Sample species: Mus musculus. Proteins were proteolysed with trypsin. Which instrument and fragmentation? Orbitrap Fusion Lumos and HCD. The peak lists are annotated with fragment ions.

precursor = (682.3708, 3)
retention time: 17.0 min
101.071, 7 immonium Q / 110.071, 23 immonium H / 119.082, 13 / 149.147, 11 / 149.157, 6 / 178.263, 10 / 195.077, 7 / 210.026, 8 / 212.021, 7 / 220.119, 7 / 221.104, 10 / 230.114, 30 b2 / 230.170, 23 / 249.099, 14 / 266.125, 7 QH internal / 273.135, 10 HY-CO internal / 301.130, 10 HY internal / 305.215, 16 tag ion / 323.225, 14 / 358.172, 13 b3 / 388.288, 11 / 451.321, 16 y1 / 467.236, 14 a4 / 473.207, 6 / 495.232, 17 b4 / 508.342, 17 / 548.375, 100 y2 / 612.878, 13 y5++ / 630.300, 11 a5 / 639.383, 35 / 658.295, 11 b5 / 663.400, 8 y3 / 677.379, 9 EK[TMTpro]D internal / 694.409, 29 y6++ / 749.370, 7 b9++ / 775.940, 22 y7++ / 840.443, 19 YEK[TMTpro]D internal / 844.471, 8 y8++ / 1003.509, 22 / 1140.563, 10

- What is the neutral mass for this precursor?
  From (m/z − 1.00728) × 3 we get 2044.091 Da.

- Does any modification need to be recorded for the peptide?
  Yes. Modification(s): a TMTpro tag on K8 and a TMTpro tag on K11.

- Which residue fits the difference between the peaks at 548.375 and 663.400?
  Between the peaks lies a gap of 115.025, matching aspartate (D), for which the residue mass is 115.027.

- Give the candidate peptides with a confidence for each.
  TQQHYYEK[TMTpro]DPK[TMTpro]
Probability: 99%

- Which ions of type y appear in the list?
  y1, y2, y3, y5, y6, y7 and y8.